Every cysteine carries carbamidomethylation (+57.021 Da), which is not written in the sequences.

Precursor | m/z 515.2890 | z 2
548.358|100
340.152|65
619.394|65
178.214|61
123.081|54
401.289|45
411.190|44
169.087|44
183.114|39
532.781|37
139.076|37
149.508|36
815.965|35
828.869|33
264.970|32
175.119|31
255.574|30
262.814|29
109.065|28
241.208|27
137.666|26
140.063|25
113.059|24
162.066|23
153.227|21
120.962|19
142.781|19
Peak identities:
175.119: y1 +R
401.289: y3 +LI
548.358: y4 +F
619.394: y5 +A
340.152: b3 +(pyro)-QVE
411.190: b4 +A
183.114: a2
Proposed sequence: (pyro)-QVEAAFLIR
Conf.: confident
Elemental formula: C48H76N12O13 | Calculated mass: 1028.5655 Da | Intensity explained: 38% | Backbone bonds with an ion: 5 of 8 | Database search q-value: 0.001 | From protein: Lysine decarboxylase, putative (PBANKA_1003400, A0A509AMV6) | Taxon: Plasmodium berghei

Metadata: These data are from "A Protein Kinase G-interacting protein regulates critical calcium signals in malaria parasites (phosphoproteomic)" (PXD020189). Sample species: Plasmodium berghei ANKA. The sample: strain: ANKA. Protease: trypsin. Instrument for these spectra: Orbitrap Fusion Lumos.